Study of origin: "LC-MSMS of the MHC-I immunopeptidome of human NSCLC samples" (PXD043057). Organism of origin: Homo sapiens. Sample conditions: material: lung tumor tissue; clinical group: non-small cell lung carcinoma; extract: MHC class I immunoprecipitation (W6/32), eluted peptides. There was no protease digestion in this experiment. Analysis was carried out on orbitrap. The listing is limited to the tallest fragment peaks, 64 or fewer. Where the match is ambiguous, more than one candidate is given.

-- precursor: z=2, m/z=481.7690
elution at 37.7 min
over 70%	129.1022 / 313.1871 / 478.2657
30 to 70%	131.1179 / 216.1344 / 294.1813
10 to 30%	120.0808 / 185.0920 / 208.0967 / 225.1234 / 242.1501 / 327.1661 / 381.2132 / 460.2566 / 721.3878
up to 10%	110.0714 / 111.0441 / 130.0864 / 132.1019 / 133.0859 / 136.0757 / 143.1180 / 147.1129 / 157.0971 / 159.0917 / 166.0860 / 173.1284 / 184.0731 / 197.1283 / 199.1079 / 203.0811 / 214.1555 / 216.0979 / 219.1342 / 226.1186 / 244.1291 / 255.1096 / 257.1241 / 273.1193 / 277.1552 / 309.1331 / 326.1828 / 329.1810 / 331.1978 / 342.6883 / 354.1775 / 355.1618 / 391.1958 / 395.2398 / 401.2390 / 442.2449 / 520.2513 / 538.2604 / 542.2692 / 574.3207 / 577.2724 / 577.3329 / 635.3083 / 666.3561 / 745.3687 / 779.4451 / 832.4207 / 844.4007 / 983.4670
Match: LQSGVPSKF
Confidence: near certain
Elemental formula: C44H71N11O13; Intensity explained: 49%; Cleavages seen: 7 of 8; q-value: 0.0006; Residues the ladder does not order: L1-Q2
Marked peaks:
  120.0808 immonium F
  166.0860 y1
  214.1555 a2
  225.1234 b2-NH3
  226.1186 SGV-H2O internal
  242.1501 b2
  244.1291 SGV internal
  255.1096 QSG-H2O internal
  273.1193 QSG internal
  277.1552 y2-NH3
  294.1813 y2
  313.1871 PSK internal
  329.1810 b3
  381.2132 y3
  460.2566 y4-H2O
  478.2657 y4
  577.3329 y5
  721.3878 y7
  779.4451 b8-H2O
  832.4207 y8-NH3